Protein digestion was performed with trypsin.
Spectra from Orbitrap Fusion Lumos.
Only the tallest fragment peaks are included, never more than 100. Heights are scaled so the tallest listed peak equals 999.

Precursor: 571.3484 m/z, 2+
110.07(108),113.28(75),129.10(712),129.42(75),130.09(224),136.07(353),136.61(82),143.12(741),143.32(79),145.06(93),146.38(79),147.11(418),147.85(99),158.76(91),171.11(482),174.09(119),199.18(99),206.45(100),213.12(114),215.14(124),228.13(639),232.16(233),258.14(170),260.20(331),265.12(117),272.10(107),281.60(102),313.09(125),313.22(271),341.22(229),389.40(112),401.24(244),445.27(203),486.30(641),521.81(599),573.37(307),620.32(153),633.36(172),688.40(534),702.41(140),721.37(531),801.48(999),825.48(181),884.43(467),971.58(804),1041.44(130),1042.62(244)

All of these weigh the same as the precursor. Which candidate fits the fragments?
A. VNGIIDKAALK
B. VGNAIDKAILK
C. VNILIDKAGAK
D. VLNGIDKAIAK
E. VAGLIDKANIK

It's E: VAGLIDKANIK.

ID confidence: near certain, 99%
Peaks accounted for: y1-18 at 129.10 | y1-17 at 130.09 | a2 at 143.12 | y1 at 147.11 | b2 at 171.11 | b3 at 228.13 | y2 at 260.20 | a4 at 313.22 | b4 at 341.22 | y7^2 at 401.24 | y4 at 445.27 | y9^2 at 486.30 | y10^2 at 521.81 | y5 at 573.37 | y6 at 688.40 | y7 at 801.48 | y9 at 971.58 | y10 at 1042.62